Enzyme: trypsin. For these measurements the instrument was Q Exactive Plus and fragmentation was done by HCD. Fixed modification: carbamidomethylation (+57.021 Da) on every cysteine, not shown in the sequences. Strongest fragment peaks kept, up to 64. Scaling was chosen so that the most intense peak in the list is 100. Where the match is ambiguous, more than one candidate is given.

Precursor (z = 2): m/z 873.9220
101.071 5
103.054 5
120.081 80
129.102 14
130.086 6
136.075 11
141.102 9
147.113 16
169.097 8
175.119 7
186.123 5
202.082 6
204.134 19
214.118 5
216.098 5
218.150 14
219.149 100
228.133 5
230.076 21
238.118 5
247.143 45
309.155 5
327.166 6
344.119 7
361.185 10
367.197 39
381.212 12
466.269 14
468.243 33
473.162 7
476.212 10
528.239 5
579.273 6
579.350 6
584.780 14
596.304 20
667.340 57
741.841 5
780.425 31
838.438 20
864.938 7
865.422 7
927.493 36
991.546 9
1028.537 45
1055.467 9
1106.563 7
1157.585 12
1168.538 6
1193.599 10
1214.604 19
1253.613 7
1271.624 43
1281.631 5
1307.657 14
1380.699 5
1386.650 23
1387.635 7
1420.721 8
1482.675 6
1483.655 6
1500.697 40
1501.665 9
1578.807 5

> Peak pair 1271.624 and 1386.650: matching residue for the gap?
Difference 115.026, in line with aspartate (D) (residue mass 115.027).

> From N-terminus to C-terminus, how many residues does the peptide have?
Number of residues: 16.

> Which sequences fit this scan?
FVNDGGETFIAQSYAK
Est. probability: 99%

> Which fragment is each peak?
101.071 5 immonium Q
103.054 5 unassigned
120.081 80 immonium F
129.102 14 y1-H2O
130.086 6 y1-NH3
136.075 11 immonium Y
141.102 9 unassigned
147.113 16 y1
169.097 8 unassigned
175.119 7 unassigned
186.123 5 internal VN-CO
202.082 6 internal ND-CO
204.134 19 unassigned
214.118 5 internal VN
216.098 5 internal QS
218.150 14 y2
219.149 100 a2
228.133 5 unassigned
230.076 21 internal ND
238.118 5 unassigned
247.143 45 b2
309.155 5 unassigned
327.166 6 unassigned
344.119 7 internal NDGG
361.185 10 b3
367.197 39 unassigned
381.212 12 y3
466.269 14 unassigned
468.243 33 y4
473.162 7 unassigned
476.212 10 b4
528.239 5 unassigned
579.273 6 y5-NH3
579.350 6 unassigned
584.780 14 unassigned
596.304 20 y5
667.340 57 y6
741.841 5 y14-H2O 2+
780.425 31 y7
838.438 20 unassigned
864.938 7 unassigned
865.422 7 unassigned
927.493 36 y8
991.546 9 unassigned
1028.537 45 y9
1055.467 9 unassigned
1106.563 7 unassigned
1157.585 12 y10
1168.538 6 unassigned
1193.599 10 unassigned
1214.604 19 y11
1253.613 7 y12-H2O
1271.624 43 y12
1281.631 5 unassigned
1307.657 14 unassigned
1380.699 5 unassigned
1386.650 23 y13
1387.635 7 unassigned
1420.721 8 unassigned
1482.675 6 y14-H2O
1483.655 6 y14-NH3
1500.697 40 y14
1501.665 9 unassigned
1578.807 5 unassigned

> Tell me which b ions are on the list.
b2, b3 and b4.

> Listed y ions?
y1, y2, y3, y4, y5, y6, y7, y8, y9, y10, y11, y12, y13 and y14.

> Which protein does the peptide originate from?
Aspartate aminotransferase (AXG93_1593s1780, A0A176WMD2), residues 349 to 364 (shared; other genes: 1).

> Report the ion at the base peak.
m/z 219.149 is labelled a2, which refers to the first 2 residues (FV), charge 1+, minus CO.